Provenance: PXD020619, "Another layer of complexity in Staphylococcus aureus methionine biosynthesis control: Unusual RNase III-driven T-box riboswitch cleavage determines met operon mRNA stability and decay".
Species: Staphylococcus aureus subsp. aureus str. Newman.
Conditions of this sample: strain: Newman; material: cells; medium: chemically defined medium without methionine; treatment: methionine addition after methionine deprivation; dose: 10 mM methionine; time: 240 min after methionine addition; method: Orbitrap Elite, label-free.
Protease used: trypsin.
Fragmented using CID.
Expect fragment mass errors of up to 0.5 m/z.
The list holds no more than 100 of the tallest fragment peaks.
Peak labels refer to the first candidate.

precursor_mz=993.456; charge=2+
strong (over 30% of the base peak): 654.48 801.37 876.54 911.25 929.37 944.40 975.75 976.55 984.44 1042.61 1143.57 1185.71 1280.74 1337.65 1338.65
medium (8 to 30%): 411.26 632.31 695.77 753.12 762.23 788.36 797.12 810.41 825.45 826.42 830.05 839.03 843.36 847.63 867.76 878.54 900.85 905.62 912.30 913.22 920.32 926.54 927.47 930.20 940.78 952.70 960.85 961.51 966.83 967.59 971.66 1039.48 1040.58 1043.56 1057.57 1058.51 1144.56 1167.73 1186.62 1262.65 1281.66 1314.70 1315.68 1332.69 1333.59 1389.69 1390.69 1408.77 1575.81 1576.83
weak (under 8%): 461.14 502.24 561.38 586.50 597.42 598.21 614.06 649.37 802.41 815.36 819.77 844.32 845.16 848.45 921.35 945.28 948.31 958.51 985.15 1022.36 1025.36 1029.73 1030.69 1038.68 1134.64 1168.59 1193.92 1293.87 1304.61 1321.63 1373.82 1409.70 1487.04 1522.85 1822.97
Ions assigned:
411.26	y3 +TYK
597.42	y5 +GE
654.48	y6 +G
801.37	y7 +F
929.37	y8 +Q
1042.61	y9 +I
1143.57	y10 +T
1280.74	y11 +H
1337.65	y12 +G
1408.77	y13 +A
1522.85	y14 +N
762.23	y14^2+
876.54	y17^2+ +GGN(+0.98)
649.37	b7
843.36	b9 +GH
944.40	b10 +T
1057.57	b11 +I
1185.71	b12 +Q
1332.69	b13 +F
1389.69	b14 +G
1575.81	b16 +GE
1262.65	y11-H2O
561.38	b6-NH3
632.31	b7-NH3
825.45	b9-H2O
926.54	b10-H2O
927.47	b10-NH3
1039.48	b11-H2O
1167.73	b12-H2O
1314.70	b13-H2O
1315.68	b13-NH3
1822.97	b18-NH3
815.36	a9
1304.61	a13
839.03	b17^2+ or y16-H2O^2+
984.44	p-H2O^2+
802.41	y7 isotope
844.32	b9 isotope
930.20	y8 isotope
945.28	b10 isotope
1043.56	y9 isotope
1058.51	b11 isotope
1144.56	y10 isotope
1186.62	b12 isotope
1281.66	y11 isotope
1333.59	b13 isotope
1338.65	y12 isotope
1390.69	b14 isotope
1409.70	y13 isotope
1576.83	b16 isotope
Top candidate: FSGGN(+0.98)NAGHTIQFGGETYK
Certainty: 80%
Runners-up: FSGGNN(+0.98)AGHTIQFGGETYK [15%]
Observed mass: 1984.897 Da